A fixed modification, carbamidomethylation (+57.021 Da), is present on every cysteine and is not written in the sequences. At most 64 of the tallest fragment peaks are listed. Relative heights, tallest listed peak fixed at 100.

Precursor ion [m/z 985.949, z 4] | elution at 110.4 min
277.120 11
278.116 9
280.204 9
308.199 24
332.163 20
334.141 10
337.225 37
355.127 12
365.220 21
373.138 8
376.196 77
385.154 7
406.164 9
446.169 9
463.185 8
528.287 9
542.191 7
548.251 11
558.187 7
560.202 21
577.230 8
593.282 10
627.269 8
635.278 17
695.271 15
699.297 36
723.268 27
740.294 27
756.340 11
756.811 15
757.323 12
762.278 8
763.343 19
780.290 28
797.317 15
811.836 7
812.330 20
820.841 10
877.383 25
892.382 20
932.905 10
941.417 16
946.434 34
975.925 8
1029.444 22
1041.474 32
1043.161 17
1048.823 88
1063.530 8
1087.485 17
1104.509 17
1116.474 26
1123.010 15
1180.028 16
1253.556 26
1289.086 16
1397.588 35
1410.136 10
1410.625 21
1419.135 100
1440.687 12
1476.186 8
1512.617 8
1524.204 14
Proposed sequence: GFEENYGPPIPYAFNYLSQLQDGSHSHEQSGDGSGR (99%)
Mods: none
Intensity explained: 86%
Protein match: Cuticular protein, putative (IscW_ISCW008454, B7PRE4)
Residues: 19-54
Protein's organism: Ixodes scapularis
Precursor neutral mass: 3939.767 Da
Residues whose order the peaks leave open: G1-E3, P9-I10, P11-Y12, L17-S18, G23-S24, G31-D32, G33-R36
Peak identities: 376.196 (y4); 548.251 (y6); 635.278 (y7); 763.343 (y8); 892.382 (y9); 1029.444 (y10); 1116.474 (y11); 627.269 (y12^2); 1397.588 (y14); 699.297 (y14^2); 1512.617 (y15); 756.811 (y15^2); 820.841 (y16^2); 877.383 (y17^2); 941.417 (y18^2); 1041.474 (y20^2); 1123.010 (y21^2); 1180.028 (y22^2); 1253.556 (y23^2); 1289.086 (y24^2); 1419.135 (y26^2); 946.434 (y26^3); 1524.204 (y28^2); 1048.823 (y29^3); 334.141 (b3); 463.185 (b4); 577.230 (b5); 740.294 (b6); 797.317 (b7); 1104.509 (b10); 811.836 (y16-H2O^2); 812.330 (y16-NH3^2); 932.905 (y18-NH3^2); 975.925 (y19-H2O^2); 1410.136 (y26-H2O^2); 1410.625 (y26-NH3^2); 560.202 (b5-NH3); 723.268 (b6-NH3); 780.290 (b7-NH3); 1087.485 (b10-NH3); 277.120 (FE internal); 278.116 (NY internal); 308.199 (PPI internal); 332.163 (PYA internal); 355.127 (EEN-H2O internal); 365.220 (GPPI internal); 373.138 (EEN internal); 406.164 (FEE internal); 756.340 (PYAFNY internal)

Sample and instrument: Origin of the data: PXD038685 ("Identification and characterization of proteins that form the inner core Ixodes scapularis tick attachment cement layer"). Organisms in this study: Ixodes scapularis and Oryctolagus cuniculus. Experimental condition: extract: urea protein extract, trypsin digest. Peptides were produced with trypsin as the protease. Tandem mass spectra were obtained on Q Exactive HF.